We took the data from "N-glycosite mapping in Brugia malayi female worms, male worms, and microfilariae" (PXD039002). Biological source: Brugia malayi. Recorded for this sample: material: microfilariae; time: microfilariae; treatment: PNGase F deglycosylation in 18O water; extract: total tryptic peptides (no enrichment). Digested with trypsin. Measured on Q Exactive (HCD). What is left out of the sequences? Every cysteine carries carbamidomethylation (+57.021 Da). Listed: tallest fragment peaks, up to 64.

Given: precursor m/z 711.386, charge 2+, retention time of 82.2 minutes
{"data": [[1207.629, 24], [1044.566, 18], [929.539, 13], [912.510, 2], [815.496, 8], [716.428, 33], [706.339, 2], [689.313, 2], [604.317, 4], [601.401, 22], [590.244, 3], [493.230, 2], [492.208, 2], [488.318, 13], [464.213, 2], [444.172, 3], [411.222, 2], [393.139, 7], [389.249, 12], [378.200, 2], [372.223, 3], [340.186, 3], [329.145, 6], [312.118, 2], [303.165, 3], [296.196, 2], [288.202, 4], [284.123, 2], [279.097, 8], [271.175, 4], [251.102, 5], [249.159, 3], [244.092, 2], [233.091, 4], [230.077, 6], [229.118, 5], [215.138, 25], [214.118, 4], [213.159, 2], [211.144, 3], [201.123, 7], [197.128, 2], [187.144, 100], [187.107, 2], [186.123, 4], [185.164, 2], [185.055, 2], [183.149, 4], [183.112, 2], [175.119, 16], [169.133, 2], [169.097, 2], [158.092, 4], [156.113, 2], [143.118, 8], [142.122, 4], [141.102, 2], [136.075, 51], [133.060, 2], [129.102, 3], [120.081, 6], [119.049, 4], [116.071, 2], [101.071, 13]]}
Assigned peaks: 175.119 y1; 288.202 y2; 389.249 y3; 488.318 y4; 601.401 y5; 716.428 y6; 815.496 y7; 929.539 y8; 1044.566 y9; 1207.629 y10; 604.317 y10²⁺; 215.138 b2; 378.200 b3; 493.230 b4; 706.339 b6; 158.092 y1-NH3; 271.175 y2-NH3; 372.223 y3-NH3; 912.510 y8-NH3; 197.128 b2-H2O; 590.244 b5-NH3; 689.313 b6-NH3; 187.144 a2; 183.112 int. VT-H2O; 185.164 int. IV-CO; 186.123 int. NV-CO; 201.123 int. VT; 213.159 int. IV; 214.118 int. NV; 229.118 int. DI; 230.077 int. DN; 251.102 int. YD-CO; 279.097 int. YD; 329.145 int. DNV; 393.139 int. YDN; 444.172 int. DNVD; 492.208 int. YDNV; 136.075 Y immonium
Sequence: TLYDNVDIVTIR
Probability correct: 99%
Calculated mass: 1420.7562 Da | Share of listed intensity explained: 83% | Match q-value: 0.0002 | Protein: Isocitrate dehydrogenase [NAD] subunit, mitochondrial (bma-idha-1, A0A0K0IYX3) | Observed mass: 1420.757 Da